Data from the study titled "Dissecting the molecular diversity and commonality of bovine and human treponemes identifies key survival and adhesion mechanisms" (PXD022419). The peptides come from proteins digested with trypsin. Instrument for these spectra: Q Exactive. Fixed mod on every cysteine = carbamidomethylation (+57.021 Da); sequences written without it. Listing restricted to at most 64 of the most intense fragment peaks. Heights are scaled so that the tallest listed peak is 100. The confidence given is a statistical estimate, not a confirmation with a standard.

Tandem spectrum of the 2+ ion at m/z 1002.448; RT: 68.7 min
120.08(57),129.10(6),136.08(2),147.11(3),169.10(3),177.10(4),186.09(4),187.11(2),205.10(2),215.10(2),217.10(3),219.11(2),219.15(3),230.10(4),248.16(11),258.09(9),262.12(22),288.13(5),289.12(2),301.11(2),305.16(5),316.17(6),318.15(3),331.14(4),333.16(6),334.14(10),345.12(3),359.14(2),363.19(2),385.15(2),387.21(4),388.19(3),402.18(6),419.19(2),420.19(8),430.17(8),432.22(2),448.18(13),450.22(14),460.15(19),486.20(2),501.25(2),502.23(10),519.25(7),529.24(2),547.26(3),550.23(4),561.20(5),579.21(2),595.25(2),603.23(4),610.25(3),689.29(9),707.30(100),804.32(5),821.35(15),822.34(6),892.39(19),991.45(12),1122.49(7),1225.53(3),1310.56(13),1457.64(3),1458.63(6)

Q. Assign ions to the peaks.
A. 147.11 = y1; 248.16 = y2; 363.19 = y3; 450.22 = y4; 610.25 = y5; 707.30 = y6; 821.35 = y7; 892.39 = y8; 991.45 = y9; 1122.49 = y10; 1310.56 = y12; 1457.64 = y13; 262.12 = b3; 333.16 = b4; 448.18 = b5; 547.26 = b6; 129.10 = y1-H2O; 432.22 = y4-H2O; 689.29 = y6-H2O; 804.32 = y7-NH3; 430.17 = b5-H2O; 529.24 = b6-H2O; 305.16 = a4; 420.19 = a5; 519.25 = a6; 177.10 = internal GF-CO; 186.09 = internal AN; 187.11 = internal DV-CO; 205.10 = internal GF; 215.10 = internal DV; 219.11 = internal FA; 230.10 = internal PC-CO; 258.09 = internal PC; 334.14 = internal FAD; 345.12 = internal PCS; 460.15 = internal PCSD; 561.20 = internal PCSDT; 120.08 = imm F

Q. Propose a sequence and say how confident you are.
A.
1. GGFADVFSTMVANPCSDTK (confidence 0.99)

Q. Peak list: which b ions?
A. b3, b4, b5 and b6.

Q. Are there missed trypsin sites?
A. The peptide contains none.